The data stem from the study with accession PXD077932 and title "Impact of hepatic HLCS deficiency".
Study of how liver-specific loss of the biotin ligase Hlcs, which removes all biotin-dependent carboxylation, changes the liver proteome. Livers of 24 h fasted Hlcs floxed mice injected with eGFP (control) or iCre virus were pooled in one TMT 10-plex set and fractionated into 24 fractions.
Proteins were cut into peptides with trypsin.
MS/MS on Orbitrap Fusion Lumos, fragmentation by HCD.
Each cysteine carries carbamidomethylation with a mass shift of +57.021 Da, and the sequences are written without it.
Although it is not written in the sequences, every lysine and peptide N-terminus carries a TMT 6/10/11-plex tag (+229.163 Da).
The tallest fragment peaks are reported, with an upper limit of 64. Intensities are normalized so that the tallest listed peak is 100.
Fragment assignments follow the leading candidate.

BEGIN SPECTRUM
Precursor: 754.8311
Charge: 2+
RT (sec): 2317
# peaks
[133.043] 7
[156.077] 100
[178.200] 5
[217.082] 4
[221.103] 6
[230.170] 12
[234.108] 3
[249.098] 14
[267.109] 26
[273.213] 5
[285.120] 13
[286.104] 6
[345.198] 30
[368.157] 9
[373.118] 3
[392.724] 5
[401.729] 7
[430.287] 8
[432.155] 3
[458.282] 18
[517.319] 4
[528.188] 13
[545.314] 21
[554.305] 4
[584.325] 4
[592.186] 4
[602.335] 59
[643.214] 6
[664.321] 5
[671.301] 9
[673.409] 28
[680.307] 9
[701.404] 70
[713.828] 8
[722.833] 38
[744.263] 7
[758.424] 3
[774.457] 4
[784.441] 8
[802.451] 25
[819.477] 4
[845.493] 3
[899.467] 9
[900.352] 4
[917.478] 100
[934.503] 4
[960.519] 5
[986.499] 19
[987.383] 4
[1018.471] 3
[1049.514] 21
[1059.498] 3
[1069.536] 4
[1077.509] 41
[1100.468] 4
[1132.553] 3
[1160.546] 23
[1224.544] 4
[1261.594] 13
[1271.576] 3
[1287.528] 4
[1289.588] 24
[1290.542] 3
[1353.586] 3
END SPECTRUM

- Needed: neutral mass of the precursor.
  Neutral mass: 1507.648 Da; formula: (m/z − 1.00728) × 2.

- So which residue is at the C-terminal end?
  Histidine (H).

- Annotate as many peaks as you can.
  b7 917.478; y1 156.077; b5 701.404; b4 602.335; b8 1077.509; precursor-CH4SO²⁺ 722.833; b1 345.198; a5 673.409; y2-H2O 267.109; b6 802.451; b10-CH4SO 1289.588; b9-CH4SO 1160.546; a8 1049.514; b3 545.314; b2 458.282; y4-CH4SO 528.188; y2 285.120; cleaved tag 230.170; b7-H2O 899.467; y3-CH4SO 368.157; a2 430.287; b6-H2O 784.441; immonium C(cam) 133.043; y6-CH4SO 744.263; y5-CH4SO 643.214; a3 517.319; y4 592.186; internal TD 217.082; a6 774.457; y9-CH4SO 987.383; y10-CH4SO 1100.468; y8-CH4SO 900.352; b9 1224.544; b4-H2O 584.325; b10 1353.586; b8-H2O 1059.498; y3 432.155

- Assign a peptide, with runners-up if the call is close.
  {"DLSGVTDCM[Oxidation]EH": "99%"}

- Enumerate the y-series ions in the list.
  y1, y2, y3 and y4.

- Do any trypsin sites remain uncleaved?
  No.

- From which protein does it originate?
  Retinol dehydrogenase 16 (Rdh16, O54909), residues 260 to 270; number of other genes with the same peptide: 1.